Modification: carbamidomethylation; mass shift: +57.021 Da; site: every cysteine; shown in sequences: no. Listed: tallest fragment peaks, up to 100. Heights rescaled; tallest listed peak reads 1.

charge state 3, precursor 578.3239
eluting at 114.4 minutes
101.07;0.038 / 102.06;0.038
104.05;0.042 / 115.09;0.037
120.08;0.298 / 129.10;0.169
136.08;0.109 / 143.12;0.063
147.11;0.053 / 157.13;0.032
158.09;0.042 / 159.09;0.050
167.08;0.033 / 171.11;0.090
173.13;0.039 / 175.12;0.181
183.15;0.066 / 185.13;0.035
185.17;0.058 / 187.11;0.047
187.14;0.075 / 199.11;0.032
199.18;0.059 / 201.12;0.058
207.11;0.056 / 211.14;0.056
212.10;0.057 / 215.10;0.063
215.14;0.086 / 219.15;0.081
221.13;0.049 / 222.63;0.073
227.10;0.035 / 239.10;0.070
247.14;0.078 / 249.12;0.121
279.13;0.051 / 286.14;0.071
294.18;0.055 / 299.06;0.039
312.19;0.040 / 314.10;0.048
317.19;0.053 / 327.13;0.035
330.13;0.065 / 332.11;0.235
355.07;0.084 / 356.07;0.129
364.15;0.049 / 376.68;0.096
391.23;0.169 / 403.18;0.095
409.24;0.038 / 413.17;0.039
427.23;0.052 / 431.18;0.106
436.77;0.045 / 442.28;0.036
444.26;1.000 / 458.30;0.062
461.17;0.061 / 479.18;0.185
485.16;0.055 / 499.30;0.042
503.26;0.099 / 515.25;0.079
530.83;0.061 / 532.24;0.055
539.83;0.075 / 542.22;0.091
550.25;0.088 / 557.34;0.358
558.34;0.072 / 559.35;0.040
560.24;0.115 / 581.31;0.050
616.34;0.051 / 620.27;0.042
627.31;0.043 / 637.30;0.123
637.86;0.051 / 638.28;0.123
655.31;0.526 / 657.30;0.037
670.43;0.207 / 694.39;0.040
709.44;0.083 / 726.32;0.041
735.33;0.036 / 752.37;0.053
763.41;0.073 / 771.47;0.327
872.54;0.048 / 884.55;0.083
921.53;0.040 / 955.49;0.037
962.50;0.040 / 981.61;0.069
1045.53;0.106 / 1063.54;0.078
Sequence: NPNDTLPPLTIIPTAR - very high
Modifications: none; Formula: C77H129N21O24; Matched intensity: 47%; Bonds covered: 10 of 15; Precursor neutral mass: 1731.950 Da; Order not shown by the fragments: N1-P2, N3-T5, P13-A15
Fragment annotation: {"y1 +R": 175.12, "y4 +PTA": 444.26, "y4++": 222.63, "y5 +I": 557.34, "y6 +I": 670.43, "y7 +T": 771.47, "y8 +L": 884.55, "y9 +P": 981.61, "y10++ +P": 539.83, "b2 +NP": 212.10, "b5 +NDT": 542.22, "b6 +L": 655.31, "b9 +PPL": 962.50, "b10 +T": 1063.54, "y1-NH3": 158.09, "y4-NH3": 427.23, "y10-H2O++": 530.83, "b6-H2O": 637.30, "b6-NH3": 638.28, "b7-NH3": 735.33, "b10-H2O": 1045.53, "a6": 627.31, "int. PT-CO": 171.11, "int. LP-CO": 183.15, "int. TL-CO": 187.14, "int. PT": 199.11, "int. LP": 211.14, "int. TL": 215.14, "int. TLP-H2O": 294.18, "int. TLP": 312.19, "int. PND": 327.13, "int. TLPP": 409.24}

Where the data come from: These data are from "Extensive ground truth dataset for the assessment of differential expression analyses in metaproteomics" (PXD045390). The proteins had been digested by trypsin. Fragmentation: HCD; instrument: Orbitrap Exploris 480.